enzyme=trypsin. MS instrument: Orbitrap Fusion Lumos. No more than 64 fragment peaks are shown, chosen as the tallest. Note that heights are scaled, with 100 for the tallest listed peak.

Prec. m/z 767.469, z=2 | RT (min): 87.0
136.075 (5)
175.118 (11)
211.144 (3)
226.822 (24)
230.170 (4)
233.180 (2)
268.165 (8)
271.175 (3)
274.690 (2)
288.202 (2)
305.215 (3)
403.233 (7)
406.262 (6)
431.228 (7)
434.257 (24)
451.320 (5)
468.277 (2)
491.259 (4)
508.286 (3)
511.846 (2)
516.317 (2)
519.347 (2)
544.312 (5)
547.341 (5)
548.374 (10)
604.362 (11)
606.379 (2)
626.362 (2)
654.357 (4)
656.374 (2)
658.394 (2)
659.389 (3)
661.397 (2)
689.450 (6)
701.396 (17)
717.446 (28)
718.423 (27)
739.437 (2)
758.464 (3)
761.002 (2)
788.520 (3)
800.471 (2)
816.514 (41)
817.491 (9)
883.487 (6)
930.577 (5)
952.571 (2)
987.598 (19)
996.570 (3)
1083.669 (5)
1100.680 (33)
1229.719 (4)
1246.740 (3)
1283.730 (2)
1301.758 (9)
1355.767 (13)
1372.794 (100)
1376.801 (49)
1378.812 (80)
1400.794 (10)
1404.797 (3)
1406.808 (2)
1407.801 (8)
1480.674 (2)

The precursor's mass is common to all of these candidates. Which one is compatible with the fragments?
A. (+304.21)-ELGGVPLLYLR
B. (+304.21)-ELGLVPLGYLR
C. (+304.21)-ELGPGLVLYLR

Best fit: B
In terms of matched b and y ions, the counts are 11 for A, 15 for B and 10 for C.

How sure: 0.99
Fragment ions: y1 = 175.118, y2 = 288.202, y4 = 508.286, y6 = 718.423, y7 = 817.491, y8 = 930.577, y9 = 987.598, y10 = 1100.680, b1 = 434.257, b2 = 547.341, b3 = 604.362, b4 = 717.446, b5 = 816.514, b8 = 1083.669, b9 = 1246.740, y2-NH3 = 271.175, y4-NH3 = 491.259, y6-NH3 = 701.396, y7-NH3 = 800.471, a1 = 406.262, a2 = 519.347, a4 = 689.450, a5 = 788.520, prec-H2O²⁺ = 758.464, int. PLG = 268.165, int. PLGY = 431.228, int. PLGYL = 544.312, Imm-Y = 136.075, whole tag = 305.215